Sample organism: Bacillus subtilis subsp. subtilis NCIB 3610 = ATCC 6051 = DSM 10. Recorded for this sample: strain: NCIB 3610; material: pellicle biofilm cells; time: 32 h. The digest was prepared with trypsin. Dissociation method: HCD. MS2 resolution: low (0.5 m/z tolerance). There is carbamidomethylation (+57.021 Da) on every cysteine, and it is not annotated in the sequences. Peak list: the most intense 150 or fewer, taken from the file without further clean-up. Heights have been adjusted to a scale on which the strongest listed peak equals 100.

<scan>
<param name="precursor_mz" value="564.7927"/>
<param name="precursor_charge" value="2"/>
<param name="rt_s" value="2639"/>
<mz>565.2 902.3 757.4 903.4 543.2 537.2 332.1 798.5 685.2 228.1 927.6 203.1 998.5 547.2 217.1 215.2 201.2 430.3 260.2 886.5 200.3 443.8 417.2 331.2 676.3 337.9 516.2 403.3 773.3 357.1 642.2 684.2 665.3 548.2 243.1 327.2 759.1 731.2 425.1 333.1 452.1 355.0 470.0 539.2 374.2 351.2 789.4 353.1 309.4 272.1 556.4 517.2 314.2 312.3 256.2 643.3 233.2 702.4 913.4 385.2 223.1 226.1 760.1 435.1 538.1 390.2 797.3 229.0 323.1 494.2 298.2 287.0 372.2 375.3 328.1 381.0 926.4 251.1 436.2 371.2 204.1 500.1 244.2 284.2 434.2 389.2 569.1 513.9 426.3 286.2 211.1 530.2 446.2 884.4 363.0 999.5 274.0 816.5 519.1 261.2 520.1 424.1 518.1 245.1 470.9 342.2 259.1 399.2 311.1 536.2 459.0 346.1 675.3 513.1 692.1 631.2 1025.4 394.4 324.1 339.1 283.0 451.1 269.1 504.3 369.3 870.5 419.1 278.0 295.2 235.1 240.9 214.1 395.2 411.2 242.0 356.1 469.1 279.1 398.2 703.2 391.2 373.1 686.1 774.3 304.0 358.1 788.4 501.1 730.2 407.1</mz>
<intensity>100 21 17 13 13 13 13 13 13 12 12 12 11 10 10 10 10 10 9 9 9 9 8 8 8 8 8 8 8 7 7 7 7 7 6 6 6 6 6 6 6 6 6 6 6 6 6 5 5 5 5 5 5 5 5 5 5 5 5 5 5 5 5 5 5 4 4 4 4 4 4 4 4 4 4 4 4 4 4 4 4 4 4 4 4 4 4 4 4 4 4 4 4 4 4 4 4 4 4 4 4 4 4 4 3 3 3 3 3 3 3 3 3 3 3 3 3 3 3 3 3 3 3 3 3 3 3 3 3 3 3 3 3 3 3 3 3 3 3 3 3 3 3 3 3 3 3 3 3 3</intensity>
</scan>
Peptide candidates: {"MAEIFYNLK": "highly likely"}
Molecular formula: C53H81N11O14S
Explained intensity: 8%
Cleavages seen: 6 of 8
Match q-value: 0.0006
Taxon: Bacillus subtilis
Residues the ladder does not order: M1-A2, L8-K9
Labelled peaks:
| m/z | ion |
|---|---|
| 537.2 | y4 |
| 332.1 | b3 |
| 203.1 | b2 |
| 260.2 | y2 |
| 684.2 | y5 |
| 374.2 | y3 |
| 538.1 | y4 13C |
| 926.4 | y7 |